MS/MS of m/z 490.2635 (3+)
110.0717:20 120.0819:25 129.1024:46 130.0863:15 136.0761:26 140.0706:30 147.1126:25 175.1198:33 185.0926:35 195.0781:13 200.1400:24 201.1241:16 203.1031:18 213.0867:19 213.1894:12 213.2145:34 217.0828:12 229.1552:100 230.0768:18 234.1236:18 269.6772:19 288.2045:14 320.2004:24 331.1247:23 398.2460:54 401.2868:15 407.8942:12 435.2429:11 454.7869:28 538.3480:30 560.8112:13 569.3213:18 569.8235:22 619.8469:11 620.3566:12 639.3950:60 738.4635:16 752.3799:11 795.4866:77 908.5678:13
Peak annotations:
175.1198  y(1)+
288.2045  y(2)+
401.2868  y(3)+
538.3480  y(4)+
269.6772  y(4)++
639.3950  y(5)+
320.2004  y(5)++
738.4635  y(6)+
795.4866  y(7)+
398.2460  y(7)++
908.5678  y(8)+
454.7869  y(8)++
569.3213  y(10)++
619.8469  y(11)++
560.8112  y(10)-NH3++
213.0867  b(2)-H2O+
203.1031  a(2)+
201.1241  int(VT)
217.0828  int(TD)
230.0768  int(DN)
331.1247  int(TDN)
110.0717  imm(H)
569.8235  y(10)++ iso1
Ranked matches:
1. ETTDNLGVTHLLR	confident
Calculated mass: 1467.7682 Da | Error: +0.3 ppm | Share of listed intensity explained: 56% | Bonds covered: 10 of 12 | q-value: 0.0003 | Source protein: Cytochrome b-c1 complex subunit 2, mitochondrial (uqcrc2b, Q6IQ59) | Protein's organism: Danio rerio

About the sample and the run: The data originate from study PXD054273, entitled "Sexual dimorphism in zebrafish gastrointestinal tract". This one is from Danio rerio. Sample conditions: material: gastrointestinal tract. The protease used was trypsin. Precursors were fragmented using HCD; instrument: Q Exactive HF.